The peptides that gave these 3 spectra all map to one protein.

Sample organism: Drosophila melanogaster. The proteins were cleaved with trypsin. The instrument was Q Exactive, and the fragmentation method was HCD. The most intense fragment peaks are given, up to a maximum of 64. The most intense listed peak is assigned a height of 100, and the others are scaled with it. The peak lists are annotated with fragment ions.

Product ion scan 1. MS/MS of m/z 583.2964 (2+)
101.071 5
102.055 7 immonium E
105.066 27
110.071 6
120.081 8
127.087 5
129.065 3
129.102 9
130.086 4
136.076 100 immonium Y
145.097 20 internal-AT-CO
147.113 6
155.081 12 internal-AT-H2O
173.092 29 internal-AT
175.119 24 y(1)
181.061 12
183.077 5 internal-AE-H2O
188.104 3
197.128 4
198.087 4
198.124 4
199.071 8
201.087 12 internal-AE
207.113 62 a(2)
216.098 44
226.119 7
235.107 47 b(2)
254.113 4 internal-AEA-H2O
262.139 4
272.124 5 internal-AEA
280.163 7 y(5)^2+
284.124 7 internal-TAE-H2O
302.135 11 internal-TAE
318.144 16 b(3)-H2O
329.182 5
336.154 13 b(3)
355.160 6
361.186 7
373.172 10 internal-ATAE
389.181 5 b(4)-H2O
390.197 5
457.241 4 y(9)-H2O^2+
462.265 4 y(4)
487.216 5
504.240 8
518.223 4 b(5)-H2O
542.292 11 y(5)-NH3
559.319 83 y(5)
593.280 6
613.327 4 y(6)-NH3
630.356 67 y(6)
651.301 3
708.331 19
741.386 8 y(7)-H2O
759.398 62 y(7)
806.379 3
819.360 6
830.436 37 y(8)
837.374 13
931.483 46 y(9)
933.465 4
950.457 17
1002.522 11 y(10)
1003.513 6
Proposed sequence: YATAEAPSSIR (confidence 99%)

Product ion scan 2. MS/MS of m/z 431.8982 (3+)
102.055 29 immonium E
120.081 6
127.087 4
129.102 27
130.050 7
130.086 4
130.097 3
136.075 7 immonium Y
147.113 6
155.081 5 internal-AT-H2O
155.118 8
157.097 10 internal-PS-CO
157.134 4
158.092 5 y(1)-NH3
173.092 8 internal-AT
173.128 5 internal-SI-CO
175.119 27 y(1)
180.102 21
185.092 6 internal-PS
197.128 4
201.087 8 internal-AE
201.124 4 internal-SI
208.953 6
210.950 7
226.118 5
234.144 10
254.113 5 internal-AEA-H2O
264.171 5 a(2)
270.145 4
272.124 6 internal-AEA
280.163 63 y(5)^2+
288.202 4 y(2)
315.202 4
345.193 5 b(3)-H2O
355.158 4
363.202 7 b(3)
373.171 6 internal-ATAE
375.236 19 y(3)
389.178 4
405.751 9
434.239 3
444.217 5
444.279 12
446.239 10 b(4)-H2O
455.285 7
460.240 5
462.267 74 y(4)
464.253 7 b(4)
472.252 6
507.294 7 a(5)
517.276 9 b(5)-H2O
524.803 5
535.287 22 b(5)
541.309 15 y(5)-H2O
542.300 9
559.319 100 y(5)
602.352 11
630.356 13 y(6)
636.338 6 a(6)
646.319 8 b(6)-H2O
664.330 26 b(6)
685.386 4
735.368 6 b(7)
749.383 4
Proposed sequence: KYATAEAPSSIR (confidence 99%)

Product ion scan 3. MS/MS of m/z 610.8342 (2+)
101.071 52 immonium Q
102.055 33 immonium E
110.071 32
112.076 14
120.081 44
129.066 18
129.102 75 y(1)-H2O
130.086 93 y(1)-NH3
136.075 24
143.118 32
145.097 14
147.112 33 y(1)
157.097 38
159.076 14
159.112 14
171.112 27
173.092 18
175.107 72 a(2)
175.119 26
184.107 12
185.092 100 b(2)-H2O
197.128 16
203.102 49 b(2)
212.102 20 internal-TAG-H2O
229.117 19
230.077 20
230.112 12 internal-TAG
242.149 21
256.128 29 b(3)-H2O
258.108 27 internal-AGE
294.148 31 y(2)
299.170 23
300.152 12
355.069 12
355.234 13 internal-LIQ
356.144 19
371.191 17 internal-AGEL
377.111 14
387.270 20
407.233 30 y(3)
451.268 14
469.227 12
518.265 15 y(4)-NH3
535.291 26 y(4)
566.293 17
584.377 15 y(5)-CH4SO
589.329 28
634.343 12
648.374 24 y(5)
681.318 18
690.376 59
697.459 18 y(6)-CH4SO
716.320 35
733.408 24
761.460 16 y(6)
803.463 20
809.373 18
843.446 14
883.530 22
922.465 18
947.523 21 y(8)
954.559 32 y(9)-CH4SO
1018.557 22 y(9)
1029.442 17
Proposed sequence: TTAGELIQLM[+15.9949]K (confidence 99%)

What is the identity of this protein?
Smr domain-containing protein (Dmel\CG7139, Q9XZ11).

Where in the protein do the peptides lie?
KYATAEAPSSIR (64-75), YATAEAPSSIR (65-75), TTAGELIQLMK (246-256).

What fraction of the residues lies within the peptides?
2% of the sequence (23 out of 969 residues).